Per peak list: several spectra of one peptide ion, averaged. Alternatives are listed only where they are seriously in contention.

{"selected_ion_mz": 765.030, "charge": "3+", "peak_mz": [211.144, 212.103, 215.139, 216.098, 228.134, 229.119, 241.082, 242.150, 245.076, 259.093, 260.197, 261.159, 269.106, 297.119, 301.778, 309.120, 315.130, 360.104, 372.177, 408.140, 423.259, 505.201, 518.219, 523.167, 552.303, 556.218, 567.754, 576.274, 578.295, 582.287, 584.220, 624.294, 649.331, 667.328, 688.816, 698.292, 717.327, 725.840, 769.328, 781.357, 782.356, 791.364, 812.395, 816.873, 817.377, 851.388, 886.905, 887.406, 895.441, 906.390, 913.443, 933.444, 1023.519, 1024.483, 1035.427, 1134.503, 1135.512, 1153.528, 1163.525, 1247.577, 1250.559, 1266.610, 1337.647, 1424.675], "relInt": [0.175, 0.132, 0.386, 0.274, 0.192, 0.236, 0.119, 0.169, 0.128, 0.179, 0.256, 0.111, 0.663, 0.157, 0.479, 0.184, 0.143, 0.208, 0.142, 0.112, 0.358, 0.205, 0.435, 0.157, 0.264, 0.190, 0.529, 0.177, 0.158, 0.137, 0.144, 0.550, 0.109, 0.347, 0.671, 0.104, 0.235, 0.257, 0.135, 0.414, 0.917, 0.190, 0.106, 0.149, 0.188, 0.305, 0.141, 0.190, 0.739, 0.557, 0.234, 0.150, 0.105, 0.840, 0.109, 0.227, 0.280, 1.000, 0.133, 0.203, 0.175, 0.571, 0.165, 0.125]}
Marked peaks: {"b2 +HM": 269.106, "b5 +TAD": 556.218, "b7 +AA": 698.292, "b8 +A": 769.328, "b9 +H": 906.390, "b10 +E": 1035.427, "b10 2+": 518.219, "b11 +V": 1134.503, "b11 2+": 567.754, "b12 +I": 1247.577, "b12 2+": 624.294, "b13 2+ +E": 688.816, "b14 2+ +G": 717.327, "b15 2+ +Q": 781.357, "b16 2+ +A": 816.873, "y3-H2O": 372.177, "b17-H2O 2+": 851.388, "b18-H2O 2+": 886.905, "int(EGQ-H2O)": 297.119, "int(EGQ)": 315.130, "b16 2+ 13C": 817.377, "b18-H2O 2+ 13C": 887.406, "b11 13C": 1135.512}
ID: HMTADAAAHEVIEGQASALEEL
ID confidence: almost certain
Modified residues: none; Chemical formula: C96H153N27O36S; Share of listed intensity explained: 38%; Cleavages seen: 12 of 21; Source protein: Phosphoenolpyruvate-protein phosphotransferase (ptsI, P08839); Position in protein: 97-118; Organism: Escherichia coli; Residues the ladder does not order: H1-M2, T3-D5, S17-L22

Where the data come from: Derived from Escherichia coli. The technique used to fragment the peptides was HCD.